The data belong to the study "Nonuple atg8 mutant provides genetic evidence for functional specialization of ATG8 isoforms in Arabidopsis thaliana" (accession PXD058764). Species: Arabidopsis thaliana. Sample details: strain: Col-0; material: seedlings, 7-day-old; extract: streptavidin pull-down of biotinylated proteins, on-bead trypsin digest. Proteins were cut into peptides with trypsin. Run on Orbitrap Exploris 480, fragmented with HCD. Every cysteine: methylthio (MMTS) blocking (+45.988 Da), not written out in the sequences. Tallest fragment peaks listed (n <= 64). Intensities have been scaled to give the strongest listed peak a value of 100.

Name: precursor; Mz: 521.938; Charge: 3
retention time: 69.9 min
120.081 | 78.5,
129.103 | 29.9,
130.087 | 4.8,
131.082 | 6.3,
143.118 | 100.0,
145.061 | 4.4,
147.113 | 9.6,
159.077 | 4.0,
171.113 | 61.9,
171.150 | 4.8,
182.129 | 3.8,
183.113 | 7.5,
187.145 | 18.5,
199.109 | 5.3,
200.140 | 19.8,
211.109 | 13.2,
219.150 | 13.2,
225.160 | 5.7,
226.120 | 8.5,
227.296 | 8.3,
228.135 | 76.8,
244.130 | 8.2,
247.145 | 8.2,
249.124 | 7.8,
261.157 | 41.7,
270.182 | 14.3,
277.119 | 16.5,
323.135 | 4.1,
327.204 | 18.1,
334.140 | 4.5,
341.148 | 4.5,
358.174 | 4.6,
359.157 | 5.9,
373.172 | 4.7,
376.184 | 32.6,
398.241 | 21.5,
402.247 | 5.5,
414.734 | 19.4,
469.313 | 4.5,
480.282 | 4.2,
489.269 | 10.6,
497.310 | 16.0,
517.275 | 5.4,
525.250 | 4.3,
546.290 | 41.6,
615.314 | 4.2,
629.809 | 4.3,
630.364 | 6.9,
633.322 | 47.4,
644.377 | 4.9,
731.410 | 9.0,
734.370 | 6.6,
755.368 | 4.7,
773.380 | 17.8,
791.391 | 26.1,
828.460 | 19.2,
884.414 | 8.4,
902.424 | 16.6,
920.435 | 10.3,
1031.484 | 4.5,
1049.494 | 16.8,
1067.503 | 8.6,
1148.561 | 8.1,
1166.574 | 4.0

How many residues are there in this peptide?
15 residues long.

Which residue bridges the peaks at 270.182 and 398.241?
The peaks are 128.059 apart, matching glutamine (Q) with residue mass 128.059.

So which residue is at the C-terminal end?
Lysine, written K.

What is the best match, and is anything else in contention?
  AVVQVFEGTSGIDNK | very strong, 99%

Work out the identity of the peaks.
120.081 → F immonium
129.103 → y1-H2O
130.087 → y1-NH3
131.082 → y2++
143.118 → a2
145.061 → internal-SG
147.113 → y1
159.077 → internal-GT
171.113 → b2
200.140 → internal-VQ-CO
219.150 → internal-VF-CO
228.135 → internal-VQ
244.130 → y2-NH3
247.145 → internal-VF
249.124 → internal-FE-CO
261.157 → y2
270.182 → b3
277.119 → internal-FE
327.204 → internal-VVQ
334.140 → internal-FEG
358.174 → y3-H2O
359.157 → y3-NH3
373.172 → internal-SGID
376.184 → y3
398.241 → b4
469.313 → a5
480.282 → b5-NH3
489.269 → y4
497.310 → b5
525.250 → y10-H2O++
546.290 → y5
615.314 → y6-H2O
633.322 → y6
644.377 → b6
734.370 → y7
773.380 → y8-H2O
791.391 → y8
902.424 → y9-H2O
920.435 → y9
1049.494 → y10-H2O
1067.503 → y10
1148.561 → y11-H2O
1166.574 → y11

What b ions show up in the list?
b2, b3, b4, b5 and b6.